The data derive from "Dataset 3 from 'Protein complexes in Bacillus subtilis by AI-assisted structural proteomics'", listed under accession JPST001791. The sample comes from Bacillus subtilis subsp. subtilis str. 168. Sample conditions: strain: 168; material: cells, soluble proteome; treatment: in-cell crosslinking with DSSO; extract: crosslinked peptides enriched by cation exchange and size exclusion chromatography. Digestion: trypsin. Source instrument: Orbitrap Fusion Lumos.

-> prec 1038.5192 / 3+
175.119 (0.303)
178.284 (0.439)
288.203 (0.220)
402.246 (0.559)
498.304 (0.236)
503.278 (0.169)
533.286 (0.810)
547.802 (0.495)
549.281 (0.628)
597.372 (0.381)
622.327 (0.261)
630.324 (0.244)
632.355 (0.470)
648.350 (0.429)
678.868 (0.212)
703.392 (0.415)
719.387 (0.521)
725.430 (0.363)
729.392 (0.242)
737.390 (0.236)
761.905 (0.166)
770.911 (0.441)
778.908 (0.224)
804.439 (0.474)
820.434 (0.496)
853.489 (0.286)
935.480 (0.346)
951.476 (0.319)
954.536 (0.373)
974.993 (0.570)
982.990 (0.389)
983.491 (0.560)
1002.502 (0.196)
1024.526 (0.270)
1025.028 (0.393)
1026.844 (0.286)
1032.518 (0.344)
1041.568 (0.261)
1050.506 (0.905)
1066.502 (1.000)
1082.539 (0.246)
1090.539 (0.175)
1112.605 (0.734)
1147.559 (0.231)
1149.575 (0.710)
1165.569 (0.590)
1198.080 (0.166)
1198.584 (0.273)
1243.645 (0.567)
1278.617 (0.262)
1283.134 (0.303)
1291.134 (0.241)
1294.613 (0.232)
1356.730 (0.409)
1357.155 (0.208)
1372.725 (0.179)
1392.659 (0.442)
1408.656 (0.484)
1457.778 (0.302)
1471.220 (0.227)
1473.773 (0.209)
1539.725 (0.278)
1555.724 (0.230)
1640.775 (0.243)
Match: RLVEVQQTSAMLTTFNEVDM(ox)TAVMNLR
Conf.: 0.55
Runners-up: RLVEVQQTSAMLTTFNEVDMTAVM(ox)NLR [0.45]
Source protein: Dihydrolipoyllysine-residue succinyltransferase component of 2-oxoglutarate dehydrogenase complex (odhB, P16263)
Residues: 202-228
Precursor neutral mass: 3112.536 Da
Fragment assignments, taking the likeliest candidate: 1066.502 = y9; 533.286 = y4; 1112.605 = b10; 1165.569 = y10; 974.993 = b17++; 1243.645 = b11; 402.246 = y3; 547.802 = b10-H2O++; 1408.656 = y12; 804.439 = y7; 632.355 = y5; 770.911 = b14-H2O++; 703.392 = y6; 1356.730 = b12; 1025.028 = b18++ 13C; 597.372 = b5; 954.536 = b8; 725.430 = b6; 1032.518 = precursor-H2O+++; 951.476 = y8; 175.119 = y1; 1457.778 = b13; 853.489 = b7; 1024.526 = b18++; 622.327 = b11++; 1041.568 = b9; 729.392 = b13++; 1291.134 = b23++; 498.304 = b4; 1294.613 = y11; 1147.559 = y10-H2O; 1555.724 = y13; 288.203 = y2; 678.868 = b12++; 1002.502 = y9-CH4SO